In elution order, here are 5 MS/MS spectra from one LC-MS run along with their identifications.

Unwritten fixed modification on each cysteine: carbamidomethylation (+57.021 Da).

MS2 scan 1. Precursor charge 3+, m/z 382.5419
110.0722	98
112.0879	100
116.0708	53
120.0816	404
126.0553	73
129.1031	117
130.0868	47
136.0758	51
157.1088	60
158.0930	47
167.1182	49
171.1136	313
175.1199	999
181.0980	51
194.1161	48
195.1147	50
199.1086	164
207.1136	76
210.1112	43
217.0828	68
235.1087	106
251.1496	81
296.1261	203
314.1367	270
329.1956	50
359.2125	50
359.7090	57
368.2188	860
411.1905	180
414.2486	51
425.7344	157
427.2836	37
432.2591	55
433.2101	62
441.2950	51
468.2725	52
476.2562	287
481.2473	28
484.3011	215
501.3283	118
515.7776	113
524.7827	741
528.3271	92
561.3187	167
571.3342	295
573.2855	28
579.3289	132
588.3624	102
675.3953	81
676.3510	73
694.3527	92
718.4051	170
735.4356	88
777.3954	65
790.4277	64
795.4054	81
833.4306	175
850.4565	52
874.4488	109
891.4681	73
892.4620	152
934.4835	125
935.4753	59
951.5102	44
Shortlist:
- PPTDFSGLRR | 99%
Assigned peaks: 175.1199 y(1), 368.2188 y(6)^2, 524.7827 y(9)^2, 120.0816 Imm-F, 171.1136 int(GL), 571.3342 y(5)-NH3, 476.2562 y(8)^2, 314.1367 int(PTD), 484.3011 y(4)-NH3, 296.1261 int(PTD-H2O), 411.1905 b(4), 833.4306 y(7)-NH3, 718.4051 y(6)-NH3, 199.1086 int(PT), 425.7344 y(7)^2, 934.4835 y(8)-NH3, 501.3283 y(4), 515.7776 y(9)-H2O^2, 235.1087 int(FS), 588.3624 y(5), 112.0879 Imm-R-NH3, 735.4356 y(6), 207.1136 int(FS-CO), 217.0828 int(TD), 157.1088 y(1)-H2O, 359.7090 y(6)-NH3^2, 850.4565 y(7), 181.0980 int(PT-H2O), 414.2486 int(SGLR), 359.2125 y(6)-H2O^2, 195.1147 b(2), 167.1182 a(2), 158.0930 y(1)-NH3, 951.5102 y(8), 427.2836 y(3)-NH3

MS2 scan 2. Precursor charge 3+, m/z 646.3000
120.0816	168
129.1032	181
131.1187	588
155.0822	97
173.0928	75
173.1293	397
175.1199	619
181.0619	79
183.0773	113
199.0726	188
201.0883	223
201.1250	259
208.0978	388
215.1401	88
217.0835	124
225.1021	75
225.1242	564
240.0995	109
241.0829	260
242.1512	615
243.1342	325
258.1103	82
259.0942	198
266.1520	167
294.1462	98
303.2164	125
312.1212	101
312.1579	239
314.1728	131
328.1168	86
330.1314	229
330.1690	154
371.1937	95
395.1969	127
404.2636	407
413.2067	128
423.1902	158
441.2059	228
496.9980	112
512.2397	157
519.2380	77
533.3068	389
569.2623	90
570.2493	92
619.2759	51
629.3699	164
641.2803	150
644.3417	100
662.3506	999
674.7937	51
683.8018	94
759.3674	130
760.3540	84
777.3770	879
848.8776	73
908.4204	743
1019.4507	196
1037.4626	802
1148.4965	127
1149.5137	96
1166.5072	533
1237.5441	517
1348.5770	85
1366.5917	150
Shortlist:
- LQESLEAEEMDEETKR | 99%
Assigned peaks: 662.3506 y(5), 777.3770 y(6), 1037.4626 y(8), 908.4204 y(7), 175.1199 y(1), 242.1512 b(2), 225.1242 b(2)-NH3, 1166.5072 y(9), 1237.5441 y(10), 404.2636 y(3), 173.1293 int(SL-CO), 533.3068 y(4), 243.1342 int(LE), 241.0829 int(EE-H2O), 201.1250 int(SL), 312.1579 int(ESL-H2O), 330.1314 int(EAE), 201.0883 int(EA), 259.0942 int(EE), 1019.4507 y(8)-H2O, 199.0726 int(ES-H2O), 330.1690 int(ESL), 1366.5917 y(11), 314.1728 int(LEA), 759.3674 y(6)-H2O, 1148.4965 y(9)-H2O, 303.2164 y(2), 217.0835 int(ES), 183.0773 int(EA-H2O), 240.0995 int(QE-H2O), 312.1212 int(EAE-H2O), 644.3417 y(5)-H2O, 371.1937 b(3), 683.8018 y(11)^2, 215.1401 int(LE-CO), 1348.5770 y(11)-H2O, 760.3540 y(6)-NH3, 258.1103 int(QE), 519.2380 y(8)^2, 173.0928 int(EA-CO), 674.7937 y(11)-H2O^2, 619.2759 y(10)^2

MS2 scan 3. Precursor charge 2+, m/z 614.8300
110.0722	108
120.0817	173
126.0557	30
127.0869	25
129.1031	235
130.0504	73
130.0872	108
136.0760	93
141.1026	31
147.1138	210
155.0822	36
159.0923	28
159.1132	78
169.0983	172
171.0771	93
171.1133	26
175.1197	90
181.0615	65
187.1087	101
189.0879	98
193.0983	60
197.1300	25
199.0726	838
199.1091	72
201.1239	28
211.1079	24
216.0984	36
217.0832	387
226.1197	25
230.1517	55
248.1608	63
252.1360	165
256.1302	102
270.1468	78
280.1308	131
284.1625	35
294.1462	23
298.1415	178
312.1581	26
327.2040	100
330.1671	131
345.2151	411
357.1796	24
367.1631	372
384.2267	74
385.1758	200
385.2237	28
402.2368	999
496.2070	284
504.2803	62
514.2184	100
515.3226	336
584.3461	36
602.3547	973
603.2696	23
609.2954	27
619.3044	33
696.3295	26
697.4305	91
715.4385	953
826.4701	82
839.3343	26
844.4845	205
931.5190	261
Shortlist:
- (pyro)-QSVSELSLGPTK | 99%
Assigned peaks: 402.2368 y(4), 602.3547 y(6), 715.4385 y(7), 199.0726 b(2), 345.2151 y(3), 217.0832 int(SE), 367.1631 b(4)-H2O, 515.3226 y(5), 496.2070 b(5)-H2O, 931.5190 y(9), 129.1031 y(1)-H2O, 147.1138 y(1), 844.4845 y(8), 385.1758 b(4), 298.1415 b(3), 169.0983 int(SV-H2O), 280.1308 b(3)-H2O, 330.1671 int(SEL), 130.0872 y(1)-NH3, 256.1302 int(GPT), 187.1087 int(SV), 327.2040 y(3)-H2O, 514.2184 b(5), 189.0879 int(SE-CO), 171.0771 a(2), 697.4305 y(7)-H2O, 826.4701 y(8)-H2O, 270.1468 a(3), 159.1132 int(SV-CO), 384.2267 y(4)-H2O, 199.1091 int(PT), 181.0615 b(2)-H2O, 248.1608 y(2), 230.1517 y(2)-H2O, 155.0822 int(GP), 584.3461 y(6)-H2O, 201.1239 int(LS), 609.2954 b(6)-H2O, 171.1133 int(LG), 312.1581 int(SEL-H2O), 696.3295 b(7)-H2O, 127.0869 int(GP-CO), 357.1796 a(4)

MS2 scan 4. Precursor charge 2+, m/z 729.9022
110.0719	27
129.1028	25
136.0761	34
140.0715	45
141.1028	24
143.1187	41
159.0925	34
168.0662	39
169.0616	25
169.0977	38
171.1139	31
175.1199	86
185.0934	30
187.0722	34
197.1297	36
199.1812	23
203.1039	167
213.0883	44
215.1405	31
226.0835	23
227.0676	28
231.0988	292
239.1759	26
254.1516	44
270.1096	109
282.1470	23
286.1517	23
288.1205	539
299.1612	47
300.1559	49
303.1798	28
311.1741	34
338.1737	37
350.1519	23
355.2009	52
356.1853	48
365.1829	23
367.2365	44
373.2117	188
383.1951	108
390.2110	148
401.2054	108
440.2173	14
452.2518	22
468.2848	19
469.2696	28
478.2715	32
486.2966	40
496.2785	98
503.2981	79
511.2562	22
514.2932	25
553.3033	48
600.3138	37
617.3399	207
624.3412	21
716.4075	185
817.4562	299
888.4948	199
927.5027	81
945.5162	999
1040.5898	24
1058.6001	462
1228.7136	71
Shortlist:
- TEGLLGATVNLSQR | 99%
Assigned peaks: 945.5162 y(9), 288.1205 b(3), 1058.6001 y(10), 817.4562 y(7), 231.0988 b(2), 617.3399 y(5), 888.4948 y(8), 373.2117 a(4), 716.4075 y(6), 203.1039 a(2), 390.2110 y(3), 270.1096 b(3)-H2O, 401.2054 b(4), 383.1951 b(4)-H2O, 496.2785 b(5)-H2O, 175.1199 y(1), 927.5027 y(9)-H2O, 503.2981 y(4), 1228.7136 y(12), 300.1559 int(EGL), 553.3033 b(6)-H2O, 213.0883 b(2)-H2O, 143.1187 int(GL-CO), 486.2966 a(5), 600.3138 y(5)-NH3, 187.0722 int(EG), 171.1139 int(GL), 303.1798 y(2), 514.2932 b(5), 169.0616 int(EG-H2O), 1040.5898 y(10)-H2O, 282.1470 int(EGL-H2O), 286.1517 y(2)-NH3, 624.3412 b(7)-H2O

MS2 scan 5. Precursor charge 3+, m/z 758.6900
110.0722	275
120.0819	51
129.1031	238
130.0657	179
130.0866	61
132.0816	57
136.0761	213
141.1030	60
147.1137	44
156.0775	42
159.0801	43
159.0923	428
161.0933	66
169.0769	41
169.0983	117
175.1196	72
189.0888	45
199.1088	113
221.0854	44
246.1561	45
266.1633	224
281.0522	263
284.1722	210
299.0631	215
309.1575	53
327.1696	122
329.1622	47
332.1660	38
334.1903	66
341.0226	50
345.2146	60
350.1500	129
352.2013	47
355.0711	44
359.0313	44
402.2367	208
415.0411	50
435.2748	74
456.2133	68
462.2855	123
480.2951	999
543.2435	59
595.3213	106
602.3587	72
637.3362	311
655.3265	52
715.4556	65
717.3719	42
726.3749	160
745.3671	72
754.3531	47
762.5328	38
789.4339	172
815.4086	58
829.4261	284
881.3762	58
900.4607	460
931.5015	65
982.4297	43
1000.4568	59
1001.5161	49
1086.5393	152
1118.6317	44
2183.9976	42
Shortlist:
- (ac)-SPTQESCTVGVWAAYDPVHK | 90%
Assigned peaks: 480.2951 y(4), 900.4607 y(8), 159.0923 Imm-W, 829.4261 y(7), 110.0722 Imm-H, 129.1031 y(1)-H2O, 266.1633 y(2)-H2O, 136.0761 Imm-Y, 284.1722 y(2), 1086.5393 y(9), 462.2855 y(4)-H2O, 327.1696 int(PTQ), 199.1088 a(2), 595.3213 y(5), 456.2133 b(4), 334.1903 int(PVH), 130.0866 y(1)-NH3, 543.2435 int(PTQES), 309.1575 int(PTQ-H2O), 329.1622 int(WAA), 147.1137 y(1)

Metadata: Taxon: Homo sapiens. Acquired with HCD fragmentation.